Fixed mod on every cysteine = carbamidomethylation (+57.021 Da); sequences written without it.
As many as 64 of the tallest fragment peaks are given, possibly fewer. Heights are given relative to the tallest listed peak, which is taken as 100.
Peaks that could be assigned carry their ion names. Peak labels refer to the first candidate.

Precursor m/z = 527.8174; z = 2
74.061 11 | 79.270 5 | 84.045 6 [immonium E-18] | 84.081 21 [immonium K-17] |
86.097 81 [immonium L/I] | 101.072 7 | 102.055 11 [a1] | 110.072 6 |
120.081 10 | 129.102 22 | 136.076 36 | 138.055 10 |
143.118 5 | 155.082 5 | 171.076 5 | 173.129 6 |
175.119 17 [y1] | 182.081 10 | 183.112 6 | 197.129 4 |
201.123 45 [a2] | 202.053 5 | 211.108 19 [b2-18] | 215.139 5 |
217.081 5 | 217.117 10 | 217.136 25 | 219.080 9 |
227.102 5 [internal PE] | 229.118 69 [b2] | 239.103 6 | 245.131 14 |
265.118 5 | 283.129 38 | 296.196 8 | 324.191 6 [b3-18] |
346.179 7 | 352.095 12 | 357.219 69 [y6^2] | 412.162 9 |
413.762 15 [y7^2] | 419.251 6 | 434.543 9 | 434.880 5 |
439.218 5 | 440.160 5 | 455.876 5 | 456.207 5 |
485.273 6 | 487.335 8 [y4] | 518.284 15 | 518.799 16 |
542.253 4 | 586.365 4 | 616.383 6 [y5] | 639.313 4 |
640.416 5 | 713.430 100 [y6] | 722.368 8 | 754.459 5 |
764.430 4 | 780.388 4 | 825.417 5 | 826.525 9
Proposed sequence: EVIPEALKR (confident)
Modifications: none; Formula: C47H83N13O14; Calculated mass: 1053.6182 Da; Share of listed intensity explained: 52%; Cleavages seen: 5 of 8; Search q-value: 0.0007; Neutral mass: 1053.620 Da; Order not fixed by the main ion series: E1-V2, A6-K8

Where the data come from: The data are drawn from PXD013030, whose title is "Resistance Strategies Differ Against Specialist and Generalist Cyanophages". Sample details: organism: Synechococcus; treatment: uninfected. Peptides were generated by digestion with trypsin. The instrument was Q Exactive, and the fragmentation method was HCD.